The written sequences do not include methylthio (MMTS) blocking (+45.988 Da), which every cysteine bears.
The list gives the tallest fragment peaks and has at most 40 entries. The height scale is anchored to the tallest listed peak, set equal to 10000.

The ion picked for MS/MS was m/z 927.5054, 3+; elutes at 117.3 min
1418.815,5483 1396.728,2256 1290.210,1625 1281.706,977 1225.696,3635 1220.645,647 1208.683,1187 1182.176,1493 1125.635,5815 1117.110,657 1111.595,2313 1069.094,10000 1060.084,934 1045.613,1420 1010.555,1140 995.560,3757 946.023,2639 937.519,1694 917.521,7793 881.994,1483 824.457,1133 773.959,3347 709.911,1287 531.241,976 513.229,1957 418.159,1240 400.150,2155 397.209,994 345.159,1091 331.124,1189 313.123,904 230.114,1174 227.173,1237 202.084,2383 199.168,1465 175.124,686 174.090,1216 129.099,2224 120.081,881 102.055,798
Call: NSESLIFVQTDKPIYKPGQTVLFR
Certainty: 99%
Elemental formula: C128H202N32O37
Precursor mass error: +1.3 ppm
Explained intensity: 82%
Protein: Alpha-2-macroglobulin (A2M, A0A8V0ZSN0)
Protein positions: 123-146
Precursor neutral mass: 2779.494 Da
Explained peaks:
102.055  imm E
120.081  imm F
174.090  a2
202.084  b2
227.173  LI internal
230.114  QT internal
331.124  b3
400.150  b4-18
418.159  b4
513.229  b5-18
531.241  b5
709.911  y12^2
773.959  y13^2
881.994  y15^2
917.521  y8
937.519  y16-17^2
946.023  y16^2
995.560  y17^2
1045.613  y9
1060.084  y18-18^2
1069.094  y18^2
1125.635  y19^2
1182.176  y20^2
1208.683  y10
1225.696  y21^2
1281.706  y22-17^2
1290.210  y22^2
1418.815  y12

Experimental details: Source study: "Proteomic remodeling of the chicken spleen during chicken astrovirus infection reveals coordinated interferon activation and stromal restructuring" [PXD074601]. The analysed material came from Gallus gallus. Sample conditions: strain: specific-pathogen-free White Leghorn; material: spleen; time: 4 days post-infection. enzyme=trypsin. Instrument | Q Exactive.